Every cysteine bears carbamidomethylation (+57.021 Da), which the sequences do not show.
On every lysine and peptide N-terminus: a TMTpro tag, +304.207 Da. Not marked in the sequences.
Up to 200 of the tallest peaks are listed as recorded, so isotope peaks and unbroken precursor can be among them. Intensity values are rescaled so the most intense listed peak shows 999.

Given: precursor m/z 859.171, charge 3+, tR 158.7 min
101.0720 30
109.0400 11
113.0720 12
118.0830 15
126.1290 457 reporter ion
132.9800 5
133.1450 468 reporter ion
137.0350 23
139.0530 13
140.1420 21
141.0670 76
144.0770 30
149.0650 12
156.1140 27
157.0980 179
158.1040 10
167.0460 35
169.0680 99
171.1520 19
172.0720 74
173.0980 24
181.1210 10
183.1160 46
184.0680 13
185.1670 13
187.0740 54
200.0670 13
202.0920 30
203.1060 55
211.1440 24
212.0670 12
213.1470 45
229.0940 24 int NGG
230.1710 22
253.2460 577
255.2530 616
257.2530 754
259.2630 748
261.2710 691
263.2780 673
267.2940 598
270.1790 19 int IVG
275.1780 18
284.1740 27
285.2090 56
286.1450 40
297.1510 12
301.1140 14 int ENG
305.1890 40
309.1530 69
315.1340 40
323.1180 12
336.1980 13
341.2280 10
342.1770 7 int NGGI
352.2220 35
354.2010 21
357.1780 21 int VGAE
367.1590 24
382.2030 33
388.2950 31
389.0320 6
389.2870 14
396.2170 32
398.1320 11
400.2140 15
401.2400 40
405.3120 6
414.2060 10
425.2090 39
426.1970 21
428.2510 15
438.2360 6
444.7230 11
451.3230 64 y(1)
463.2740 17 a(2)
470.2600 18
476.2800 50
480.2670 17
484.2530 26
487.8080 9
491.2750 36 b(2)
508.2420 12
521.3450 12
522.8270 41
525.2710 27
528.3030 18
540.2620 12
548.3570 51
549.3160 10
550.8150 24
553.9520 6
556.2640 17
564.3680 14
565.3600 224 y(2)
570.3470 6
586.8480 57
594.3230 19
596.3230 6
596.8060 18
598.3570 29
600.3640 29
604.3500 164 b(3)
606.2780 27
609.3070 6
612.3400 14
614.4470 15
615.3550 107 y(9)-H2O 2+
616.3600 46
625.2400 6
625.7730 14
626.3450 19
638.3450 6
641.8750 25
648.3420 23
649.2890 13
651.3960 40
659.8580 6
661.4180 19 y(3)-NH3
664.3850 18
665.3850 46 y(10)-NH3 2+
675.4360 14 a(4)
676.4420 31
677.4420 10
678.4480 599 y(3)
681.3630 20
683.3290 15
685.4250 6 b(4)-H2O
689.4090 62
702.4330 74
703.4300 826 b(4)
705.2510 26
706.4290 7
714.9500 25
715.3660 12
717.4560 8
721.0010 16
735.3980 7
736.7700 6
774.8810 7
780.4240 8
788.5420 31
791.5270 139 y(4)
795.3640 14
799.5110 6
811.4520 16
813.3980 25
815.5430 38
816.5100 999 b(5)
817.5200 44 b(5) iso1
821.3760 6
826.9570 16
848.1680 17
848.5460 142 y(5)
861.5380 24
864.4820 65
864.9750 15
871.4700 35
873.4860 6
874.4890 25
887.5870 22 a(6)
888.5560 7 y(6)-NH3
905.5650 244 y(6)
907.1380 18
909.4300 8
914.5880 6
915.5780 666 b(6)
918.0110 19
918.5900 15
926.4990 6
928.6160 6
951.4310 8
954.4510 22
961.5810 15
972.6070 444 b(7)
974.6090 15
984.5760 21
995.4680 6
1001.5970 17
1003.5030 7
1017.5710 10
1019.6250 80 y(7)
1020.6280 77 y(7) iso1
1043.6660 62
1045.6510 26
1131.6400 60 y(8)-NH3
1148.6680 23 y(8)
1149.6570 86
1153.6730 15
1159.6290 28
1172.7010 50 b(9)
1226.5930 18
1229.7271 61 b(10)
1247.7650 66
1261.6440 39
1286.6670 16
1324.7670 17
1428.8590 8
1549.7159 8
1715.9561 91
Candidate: ADLVIVGAEGVVENGGIINK 0.99
Elemental formula: C102[13C]14H197N25[15N]4O35
Share of listed intensity explained: 42%

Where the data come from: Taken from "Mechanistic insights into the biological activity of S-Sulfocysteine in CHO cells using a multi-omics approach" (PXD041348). The sample derives from Cricetulus griseus. The sample: run type: fraction series; strain: CHO-K1 GS; material: cells; extract: tryptic peptides, high pH reversed-phase fraction; fraction: fraction 3. Protein digestion was performed with trypsin. The peptides were measured on timsTOF Pro.